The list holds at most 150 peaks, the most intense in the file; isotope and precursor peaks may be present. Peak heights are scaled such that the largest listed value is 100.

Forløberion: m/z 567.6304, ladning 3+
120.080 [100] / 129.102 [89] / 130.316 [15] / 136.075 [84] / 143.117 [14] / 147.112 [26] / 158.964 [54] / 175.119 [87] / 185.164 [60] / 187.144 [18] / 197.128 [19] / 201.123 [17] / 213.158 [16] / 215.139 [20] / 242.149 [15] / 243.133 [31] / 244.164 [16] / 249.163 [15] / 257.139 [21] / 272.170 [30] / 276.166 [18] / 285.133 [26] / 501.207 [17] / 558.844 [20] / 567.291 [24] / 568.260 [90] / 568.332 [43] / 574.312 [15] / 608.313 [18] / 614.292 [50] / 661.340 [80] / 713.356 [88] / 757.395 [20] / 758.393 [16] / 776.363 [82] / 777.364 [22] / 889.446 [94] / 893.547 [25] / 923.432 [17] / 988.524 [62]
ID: HFSEIVVIDSHVYR 99%
Modifications: none | Molecular formula: C78H117N21O22 | Precursor error: +0.7 ppm | Explained intensity: 61% | Backbone bonds with an ion: 9 of 13 | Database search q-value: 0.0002 | Protein match: Uncharacterized glycosyl hydrolase YBR056W (YBR056W, P38081) | Measured neutral mass: 1699.869 Da | Order taken from the database: H1-F2, S3-E4, H11-Y13
Peaks accounted for: 120.080 = imm. F | 136.075 = imm. Y | 175.119 = y1 | 185.164 = internal IV-CO | 213.158 = internal IV | 215.139 = internal EI-CO | 243.133 = internal EI | 257.139 = a2 | 285.133 = b2 | 501.207 = b4 | 574.312 = y4 | 614.292 = b5 | 661.340 = y5 | 713.356 = b6 | 776.363 = y6 | 777.364 = y6 isotope | 889.446 = y7 | 988.524 = y8

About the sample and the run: The biological material was derived from Saccharomyces cerevisiae. The study tests an affinity resin built from a high-affinity ubiquitin-binding domain (OtUBD) for enriching ubiquitylated proteins from budding yeast lysates. One experiment compares OtUBD resin with a control resin under native and denaturing lysis. A second compares OtUBD-enriched ubiquitylomes of wild-type yeast with E3 ligase deletion strains (bre1Δ, pib1Δ) by label-free quantitation. Recorded for this sample: material: whole cell lysate, affinity pulldown eluate; medium: YPD; time: mid-exponential phase. Proteolysis: trypsin. Instrument: Q Exactive.